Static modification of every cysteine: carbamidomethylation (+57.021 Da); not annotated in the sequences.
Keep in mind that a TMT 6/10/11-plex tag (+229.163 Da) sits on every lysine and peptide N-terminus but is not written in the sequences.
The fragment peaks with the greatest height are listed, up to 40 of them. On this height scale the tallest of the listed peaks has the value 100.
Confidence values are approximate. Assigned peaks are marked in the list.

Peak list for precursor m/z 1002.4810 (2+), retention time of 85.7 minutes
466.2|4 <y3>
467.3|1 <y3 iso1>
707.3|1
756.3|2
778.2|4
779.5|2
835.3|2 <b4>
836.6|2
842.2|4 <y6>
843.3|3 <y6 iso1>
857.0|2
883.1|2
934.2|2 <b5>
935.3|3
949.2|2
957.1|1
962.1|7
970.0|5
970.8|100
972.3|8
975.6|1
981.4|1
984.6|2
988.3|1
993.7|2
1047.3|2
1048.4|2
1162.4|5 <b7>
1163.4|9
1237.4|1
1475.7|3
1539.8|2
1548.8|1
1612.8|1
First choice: YWQQVIDM[Oxidation]NDYQR, fairly confident, 90%
Molecular formula: C86[13C]4H131N22[15N]O27S | Monoisotopic mass: 2002.9410 Da | Mass error: +3.2 ppm | Intensity explained: 11% | Cleavages seen: 4 of 12 | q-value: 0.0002 | Taxon: Homo sapiens | Observed mass: 2002.947 Da | Residues whose order the peaks leave open: Y1-Q4, I6-D7, M8-D10, Y11-R13

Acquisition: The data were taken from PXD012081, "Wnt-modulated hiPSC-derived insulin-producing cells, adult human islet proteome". The sample derives from Homo sapiens. The study tests whether modulating Wnt signalling (WNT3A, WNT4, WNT5A, WNT5B, WNT5A plus WNT5B, or the tankyrase inhibitor G007-LK) helps hiPSC-derived stage 7 insulin-producing cells mature toward adult human islets. Cells from three hiPSC lines at stages S6, S7 day 7, S7 day 14 and Wnt-modulated S7 cells, together with pooled adult human islets, were compared by TMT 11-plex global proteomics. Each LC-MS run is one basic-pH fraction of a multiplexed pool, so each run holds all conditions. The sample: run type: fraction series; material: hiPSC-derived pancreatic endocrine cells and adult pancreatic islets (mixed in TMT pool); extract: basic pH reversed-phase peptide fraction. Proteins were subjected to digestion with trypsin. Instrument: Orbitrap Fusion, CID. Fragment masses are of low resolution, good to about 0.5 m/z.